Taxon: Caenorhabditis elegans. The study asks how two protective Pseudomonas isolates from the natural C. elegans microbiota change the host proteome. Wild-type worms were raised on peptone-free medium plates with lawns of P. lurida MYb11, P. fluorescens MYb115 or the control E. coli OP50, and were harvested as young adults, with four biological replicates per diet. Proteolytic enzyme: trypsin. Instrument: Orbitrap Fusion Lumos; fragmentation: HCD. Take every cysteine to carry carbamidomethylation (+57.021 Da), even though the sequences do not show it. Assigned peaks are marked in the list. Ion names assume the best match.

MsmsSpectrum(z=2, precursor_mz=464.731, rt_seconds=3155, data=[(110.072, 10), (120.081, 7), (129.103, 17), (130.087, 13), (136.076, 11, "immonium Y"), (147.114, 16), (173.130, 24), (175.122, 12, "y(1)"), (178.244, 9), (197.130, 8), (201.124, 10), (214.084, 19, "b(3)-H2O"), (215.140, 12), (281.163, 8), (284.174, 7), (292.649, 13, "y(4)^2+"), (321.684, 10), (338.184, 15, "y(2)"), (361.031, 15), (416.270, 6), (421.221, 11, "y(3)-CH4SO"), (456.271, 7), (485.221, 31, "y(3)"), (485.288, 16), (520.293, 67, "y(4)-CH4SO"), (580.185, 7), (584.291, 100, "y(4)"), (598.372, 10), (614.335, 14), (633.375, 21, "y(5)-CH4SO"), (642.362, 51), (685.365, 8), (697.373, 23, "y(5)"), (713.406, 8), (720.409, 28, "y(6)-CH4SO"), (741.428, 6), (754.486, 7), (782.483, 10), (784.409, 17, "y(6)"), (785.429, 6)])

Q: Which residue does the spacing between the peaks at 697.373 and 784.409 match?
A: The spacing of 87.036 matches serine (S), whose residue mass is 87.032.

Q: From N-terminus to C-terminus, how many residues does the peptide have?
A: Peptide length = 8 residues.

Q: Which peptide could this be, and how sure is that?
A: GSSIVM(+15.99)YR - 99%

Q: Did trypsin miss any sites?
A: No.

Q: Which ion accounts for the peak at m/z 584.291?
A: The peak at m/z 584.291 is assigned to y(4), which represents the last 4 residues (VMYR), charge 1+.

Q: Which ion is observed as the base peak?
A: That peak, m/z 584.291, is y(4): the last 4 residues (VMYR), charge 1+.

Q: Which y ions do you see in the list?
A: y1, y2, y3, y4, y5 and y6.